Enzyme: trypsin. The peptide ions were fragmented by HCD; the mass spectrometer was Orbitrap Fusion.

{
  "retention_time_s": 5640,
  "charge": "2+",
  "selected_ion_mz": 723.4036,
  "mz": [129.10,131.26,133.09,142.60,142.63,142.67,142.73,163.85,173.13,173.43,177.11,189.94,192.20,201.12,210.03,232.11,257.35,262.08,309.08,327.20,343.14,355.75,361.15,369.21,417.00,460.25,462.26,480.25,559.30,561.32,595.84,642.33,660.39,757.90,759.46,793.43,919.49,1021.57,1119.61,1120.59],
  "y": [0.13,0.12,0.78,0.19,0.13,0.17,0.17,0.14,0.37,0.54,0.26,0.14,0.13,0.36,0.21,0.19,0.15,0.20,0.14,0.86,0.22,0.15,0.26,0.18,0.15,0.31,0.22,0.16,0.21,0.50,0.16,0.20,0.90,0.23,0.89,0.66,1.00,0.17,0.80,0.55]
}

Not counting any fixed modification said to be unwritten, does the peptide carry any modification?
Yes. Present: carbamidomethylation on C6.

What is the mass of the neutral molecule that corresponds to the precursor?
Result 1444.793 Da; calc: (m/z − 1.00728) × 2.

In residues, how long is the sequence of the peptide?
13 residues.

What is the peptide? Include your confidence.
TPKVTC(+57.02)VVVDISK [0.99]

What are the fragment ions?
y1-H2O	129.10
int. VT-CO	173.13
int. VT	201.12
int. TC(+57.02)	262.08
b3	327.20
int. VTC(+57.02)-H2O	343.14
int. VTC(+57.02)	361.15
y8 2+	460.25
y4	462.26
y5	561.32
y6	660.39
y7	759.46
y8	919.49
y10	1119.61